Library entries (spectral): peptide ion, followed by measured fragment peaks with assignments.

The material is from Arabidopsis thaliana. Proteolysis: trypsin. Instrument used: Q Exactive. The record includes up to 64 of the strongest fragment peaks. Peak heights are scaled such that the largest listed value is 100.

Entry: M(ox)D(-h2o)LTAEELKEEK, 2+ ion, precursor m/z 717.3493
(129.103,40) <y1-H2O>
(130.088,7) <y1-NH3>
(147.114,11) <y1>
(195.115,6)
(217.031,5)
(240.137,4)
(245.061,8) <b2>
(258.147,23) <y2-H2O>
(276.158,18) <y2>
(330.117,22)
(372.014,5)
(387.192,29) <y3-H2O>
(405.202,10) <y3>
(413.154,16)
(431.167,20)
(484.191,20)
(500.274,5) <EELK internal>
(502.202,7)
(533.298,10) <y4>
(538.786,9) <y9²⁺>
(570.772,20) <b10-H2O²⁺>
(579.777,21) <b10²⁺>
(595.323,6) <y10²⁺>
(631.250,9)
(644.793,7)
(646.384,19) <y5>
(659.269,6) <b6>
(682.004,6)
(685.335,6)
(690.255,6)
(693.638,6)
(703.333,100)
(708.850,6)
(713.216,8)
(760.303,7)
(775.420,18) <y6>
(788.318,29) <b7>
(901.410,22) <b8>
(904.470,25) <y7>
(975.513,45) <y8>
(1076.551,28) <y9>
(1130.505,9)
Estimated probability: 0.90